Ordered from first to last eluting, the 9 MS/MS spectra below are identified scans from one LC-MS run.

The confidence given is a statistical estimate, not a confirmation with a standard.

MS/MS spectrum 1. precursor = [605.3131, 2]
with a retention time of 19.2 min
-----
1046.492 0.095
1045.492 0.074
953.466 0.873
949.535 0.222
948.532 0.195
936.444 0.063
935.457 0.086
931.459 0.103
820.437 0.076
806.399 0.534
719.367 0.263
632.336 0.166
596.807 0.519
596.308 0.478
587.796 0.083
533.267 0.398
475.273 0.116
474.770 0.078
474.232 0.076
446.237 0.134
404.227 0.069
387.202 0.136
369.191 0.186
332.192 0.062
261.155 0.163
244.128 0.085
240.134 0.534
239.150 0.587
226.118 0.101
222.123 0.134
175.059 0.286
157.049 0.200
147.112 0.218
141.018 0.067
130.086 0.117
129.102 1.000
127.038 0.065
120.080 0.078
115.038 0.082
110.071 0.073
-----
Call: QKFSSVSNANK
Posterior probability: 0.99
Precursor mass error: -2.7 ppm; Bonds covered: 9 of 10; Protein: Peptidase (Fjoh_1097, A5FKZ1); Position in protein: 81-91; Taxon: Flavobacterium johnsoniae; Measured neutral mass: 1208.612 Da
Peak annotations: 120.080 -> immonium F, 129.102 -> y1-H2O, 130.086 -> y1-NH3, 147.112 -> y1, 239.150 -> b2-H2O, 240.134 -> b2-NH3, 244.128 -> y2-NH3, 261.155 -> y2, 332.192 -> y3, 387.202 -> b3-NH3, 404.227 -> b3, 446.237 -> y4, 474.232 -> b4-NH3, 533.267 -> y5, 596.308 -> parent-H2O^2, 596.807 -> parent-H2O^2+i, 632.336 -> y6, 719.367 -> y7, 806.399 -> y8, 931.459 -> b9-H2O, 935.457 -> y9-H2O, 936.444 -> y9-NH3, 953.466 -> y9, 1046.492 -> b10-NH3

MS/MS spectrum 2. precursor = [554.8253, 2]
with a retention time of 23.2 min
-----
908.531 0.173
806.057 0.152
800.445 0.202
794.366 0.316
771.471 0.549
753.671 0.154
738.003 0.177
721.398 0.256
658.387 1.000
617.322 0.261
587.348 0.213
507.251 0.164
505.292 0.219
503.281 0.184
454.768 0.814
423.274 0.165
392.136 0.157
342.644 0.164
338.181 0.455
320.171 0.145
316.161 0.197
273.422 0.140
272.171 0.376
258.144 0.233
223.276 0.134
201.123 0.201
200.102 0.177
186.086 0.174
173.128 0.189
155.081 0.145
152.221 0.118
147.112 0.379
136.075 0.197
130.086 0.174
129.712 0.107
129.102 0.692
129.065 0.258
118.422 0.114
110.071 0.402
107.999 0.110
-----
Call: VTHIAAQLQK
Posterior probability: 0.99
Precursor mass error: -3.6 ppm; Bonds covered: 7 of 9; Protein: Peptidase subfamily S8A (Fjoh_2639, A5FGK5); Position in protein: 573-582; Taxon: Flavobacterium johnsoniae; Measured neutral mass: 1107.636 Da
Peak annotations: 110.071 -> immonium H, 129.102 -> y1-H2O, 130.086 -> y1-NH3, 147.112 -> y1, 173.128 -> a2, 200.102 -> int(AQ), 201.123 -> b2, 258.144 -> y2-NH3, 320.171 -> b3-H2O, 338.181 -> b3, 454.768 -> y8^2, 505.292 -> y9^2, 587.348 -> y5, 658.387 -> y6, 721.398 -> b7, 771.471 -> y7, 908.531 -> y8

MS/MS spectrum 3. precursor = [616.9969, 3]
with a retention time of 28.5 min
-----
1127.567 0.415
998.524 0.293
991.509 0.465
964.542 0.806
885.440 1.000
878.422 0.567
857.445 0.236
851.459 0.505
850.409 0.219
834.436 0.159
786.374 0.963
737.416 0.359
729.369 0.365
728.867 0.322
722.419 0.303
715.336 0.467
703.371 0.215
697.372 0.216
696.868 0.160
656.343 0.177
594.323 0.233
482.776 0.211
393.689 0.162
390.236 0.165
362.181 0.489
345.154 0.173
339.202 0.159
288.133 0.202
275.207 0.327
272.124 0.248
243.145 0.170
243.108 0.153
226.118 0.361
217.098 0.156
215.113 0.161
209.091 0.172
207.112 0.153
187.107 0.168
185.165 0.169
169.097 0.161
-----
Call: TDRVNEAVLEKNGYLK
Posterior probability: 0.90
Precursor mass error: -2.8 ppm; Bonds covered: 6 of 15; Protein: GldJ (gldJ, A5FJM9); Position in protein: 180-195; Taxon: Flavobacterium johnsoniae; Measured neutral mass: 1847.969 Da
Peak annotations: 243.145 -> int(KN), 393.689 -> b7^2, 482.776 -> y8^2, 594.323 -> y5, 715.336 -> b6, 722.419 -> y6, 786.374 -> b7, 834.436 -> y7-NH3, 851.459 -> y7, 857.445 -> a8, 885.440 -> b8, 964.542 -> y8, 998.524 -> b9, 1127.567 -> b10

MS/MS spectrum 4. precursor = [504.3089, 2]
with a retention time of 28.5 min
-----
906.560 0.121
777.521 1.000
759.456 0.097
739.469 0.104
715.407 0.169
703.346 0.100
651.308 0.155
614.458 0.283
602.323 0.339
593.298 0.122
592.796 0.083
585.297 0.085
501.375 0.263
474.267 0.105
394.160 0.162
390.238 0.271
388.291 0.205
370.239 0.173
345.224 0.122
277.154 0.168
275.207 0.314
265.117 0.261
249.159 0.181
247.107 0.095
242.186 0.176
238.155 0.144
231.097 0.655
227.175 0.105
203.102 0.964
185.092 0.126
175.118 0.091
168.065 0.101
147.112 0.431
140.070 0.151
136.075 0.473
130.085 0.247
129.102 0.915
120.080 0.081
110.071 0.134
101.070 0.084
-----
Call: TEYLLLKK
Posterior probability: 0.99
Precursor mass error: -3.0 ppm; Bonds covered: 7 of 7; Protein: Outer membrane efflux protein (Fjoh_1266, A5FKH5); Position in protein: 256-263; Taxon: Flavobacterium johnsoniae; Measured neutral mass: 1006.603 Da
Peak annotations: 129.102 -> y1-H2O, 130.085 -> y1-NH3, 136.075 -> immonium Y, 147.112 -> y1, 203.102 -> a2, 227.175 -> int(LL), 231.097 -> b2, 242.186 -> int(LK), 249.159 -> int(YL-CO), 275.207 -> y2, 277.154 -> int(YL), 388.291 -> y3, 390.238 -> int(YLL), 394.160 -> b3, 501.375 -> y4, 614.458 -> y5, 715.407 -> b6-H2O, 777.521 -> y6, 906.560 -> y7

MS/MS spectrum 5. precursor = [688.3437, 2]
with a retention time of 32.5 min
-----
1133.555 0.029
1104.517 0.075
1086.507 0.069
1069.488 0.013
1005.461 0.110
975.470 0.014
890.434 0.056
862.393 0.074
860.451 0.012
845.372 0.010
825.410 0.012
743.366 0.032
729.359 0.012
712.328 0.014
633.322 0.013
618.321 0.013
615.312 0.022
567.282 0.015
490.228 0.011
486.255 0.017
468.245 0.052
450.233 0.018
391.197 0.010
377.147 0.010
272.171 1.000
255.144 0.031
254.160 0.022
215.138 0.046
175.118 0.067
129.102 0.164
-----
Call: ELKDFNLEDPR
Posterior probability: 0.99
Precursor mass error: -3.7 ppm; Bonds covered: 7 of 10; Protein: Peptidoglycan peptidase (Fjoh_3515, A5FE39); Position in protein: 177-187; Taxon: Flavobacterium johnsoniae; Measured neutral mass: 1374.673 Da
Peak annotations: 175.118 -> y1, 215.138 -> a2, 254.160 -> y2-H2O, 255.144 -> y2-NH3, 272.171 -> y2, 377.147 -> int(DFN), 391.197 -> int(KDF), 468.245 -> b4-H2O, 486.255 -> b4, 490.228 -> int(DFNL), 567.282 -> y9^2, 615.312 -> b5-H2O, 633.322 -> b5, 729.359 -> b6-H2O, 743.366 -> y6, 860.451 -> b7, 890.434 -> y7, 1005.461 -> y8, 1086.507 -> b9-H2O, 1104.517 -> b9, 1133.555 -> y9

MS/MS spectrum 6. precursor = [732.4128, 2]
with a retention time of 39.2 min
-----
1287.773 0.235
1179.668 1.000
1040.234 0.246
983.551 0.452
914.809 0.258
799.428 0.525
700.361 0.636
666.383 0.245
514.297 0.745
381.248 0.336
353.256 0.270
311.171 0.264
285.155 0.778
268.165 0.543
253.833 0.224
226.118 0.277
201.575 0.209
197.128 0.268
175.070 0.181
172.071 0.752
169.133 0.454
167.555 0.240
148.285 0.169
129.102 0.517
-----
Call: NGIPVAIVGEPNVGK
Posterior probability: 0.90
Precursor mass error: -2.3 ppm; Bonds covered: 6 of 14; Protein: tRNA modification GTPase MnmE (mnmE, A5FGE0); Position in protein: 220-234; Taxon: Flavobacterium johnsoniae; Measured neutral mass: 1462.811 Da
Peak annotations: 129.102 -> y1-H2O, 169.133 -> int(PV-CO), 172.071 -> b2, 197.128 -> int(PV), 268.165 -> int(GIP), 285.155 -> b3, 311.171 -> int(PNV), 381.248 -> int(IPVA), 514.297 -> y5, 666.383 -> y14-H2O^2, 700.361 -> y7, 799.428 -> y8, 983.551 -> y10, 1179.668 -> y12

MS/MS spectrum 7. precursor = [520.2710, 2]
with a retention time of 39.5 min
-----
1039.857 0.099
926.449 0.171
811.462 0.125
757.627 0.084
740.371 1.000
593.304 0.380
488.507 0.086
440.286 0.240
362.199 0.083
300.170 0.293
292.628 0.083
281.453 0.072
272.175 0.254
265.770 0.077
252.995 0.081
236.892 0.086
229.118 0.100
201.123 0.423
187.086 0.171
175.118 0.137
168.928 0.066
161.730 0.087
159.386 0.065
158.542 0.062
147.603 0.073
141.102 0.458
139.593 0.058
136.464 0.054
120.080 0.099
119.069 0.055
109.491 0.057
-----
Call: LWFSPAYR
Posterior probability: 0.98
Precursor mass error: -1.2 ppm; Bonds covered: 4 of 7; Protein: Methyltransferase (Fjoh_0447, A5FMT2); Position in protein: 103-110; Taxon: Flavobacterium johnsoniae; Measured neutral mass: 1038.527 Da
Peak annotations: 120.080 -> immonium F, 175.118 -> y1, 272.175 -> a2, 300.170 -> b2, 593.304 -> y5, 740.371 -> y6, 926.449 -> y7

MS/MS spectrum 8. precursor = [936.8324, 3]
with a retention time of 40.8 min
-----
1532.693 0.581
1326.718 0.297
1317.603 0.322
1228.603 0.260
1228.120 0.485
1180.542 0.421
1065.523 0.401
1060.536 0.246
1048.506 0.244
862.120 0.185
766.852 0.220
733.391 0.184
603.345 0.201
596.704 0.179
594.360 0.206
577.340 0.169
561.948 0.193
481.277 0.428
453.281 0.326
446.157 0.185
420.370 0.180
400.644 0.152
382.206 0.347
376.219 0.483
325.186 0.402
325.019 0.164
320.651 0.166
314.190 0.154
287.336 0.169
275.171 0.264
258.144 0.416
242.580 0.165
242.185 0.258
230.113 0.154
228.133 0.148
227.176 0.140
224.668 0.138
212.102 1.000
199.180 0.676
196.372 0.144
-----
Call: IIKPNIGVLTNIGSAHDEGFENLTQK
Posterior probability: 0.90
Precursor mass error: -2.3 ppm; Bonds covered: 8 of 25; Protein: Alanine racemase (Fjoh_1318, A5FKC2); Position in protein: 179-204; Taxon: Flavobacterium johnsoniae; Measured neutral mass: 2807.475 Da
Peak annotations: 199.180 -> a2, 227.176 -> b2, 258.144 -> y2-NH3, 275.171 -> y2, 325.186 -> int(PNI), 376.219 -> y3, 382.206 -> int(PNIG), 453.281 -> int(IKPN), 481.277 -> int(PNIGV), 594.360 -> int(PNIGVL), 603.345 -> y5, 766.852 -> y14^2, 1065.523 -> y9, 1180.542 -> y10, 1317.603 -> y11, 1532.693 -> y14

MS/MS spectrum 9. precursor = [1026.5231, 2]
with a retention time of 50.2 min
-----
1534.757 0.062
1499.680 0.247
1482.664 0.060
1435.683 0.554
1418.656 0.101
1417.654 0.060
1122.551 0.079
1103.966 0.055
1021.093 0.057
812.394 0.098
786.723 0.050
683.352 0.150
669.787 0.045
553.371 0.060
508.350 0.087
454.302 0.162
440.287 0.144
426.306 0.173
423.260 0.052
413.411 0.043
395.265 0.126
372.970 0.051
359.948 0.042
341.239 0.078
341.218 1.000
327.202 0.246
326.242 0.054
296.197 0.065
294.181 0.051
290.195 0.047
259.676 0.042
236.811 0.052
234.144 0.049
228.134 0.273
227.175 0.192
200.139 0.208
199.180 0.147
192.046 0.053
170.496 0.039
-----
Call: LLNLVPTDM(ox)NLENFQFK
Posterior probability: 0.90
Precursor mass error: -4.0 ppm; Bonds covered: 7 of 16; Protein: Candidate murein polymerase Glycosyltransferase family 51 (Fjoh_0829, A5FLR4); Position in protein: 155-171; Taxon: Flavobacterium johnsoniae; Measured neutral mass: 2051.032 Da
Peak annotations: 199.180 -> a2, 200.139 -> int(LN-CO), 227.175 -> b2, 228.134 -> int(LN), 294.181 -> y2, 327.202 -> int(NLV), 341.218 -> b3, 426.306 -> a4, 440.287 -> int(LNLV), 454.302 -> b4, 553.371 -> b5, 683.352 -> y5, 812.394 -> y6, 1122.551 -> y9-CH4SO, 1435.683 -> y12-CH4SO, 1482.664 -> y12-NH3, 1499.680 -> y12, 1534.757 -> y13-CH4SO

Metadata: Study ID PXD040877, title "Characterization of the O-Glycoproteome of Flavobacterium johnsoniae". The biological source of the sample is Flavobacterium johnsoniae UW101. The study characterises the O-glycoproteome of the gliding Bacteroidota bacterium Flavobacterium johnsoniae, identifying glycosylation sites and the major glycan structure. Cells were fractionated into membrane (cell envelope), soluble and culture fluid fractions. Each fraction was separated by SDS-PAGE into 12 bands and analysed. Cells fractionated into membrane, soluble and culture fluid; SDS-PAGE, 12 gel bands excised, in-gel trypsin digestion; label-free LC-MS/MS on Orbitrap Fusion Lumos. Recorded for this sample: strain: UW101; extract: SDS-PAGE gel bands, trypsin digest. Digestion was done with trypsin. MS/MS acquired on Orbitrap Fusion Lumos.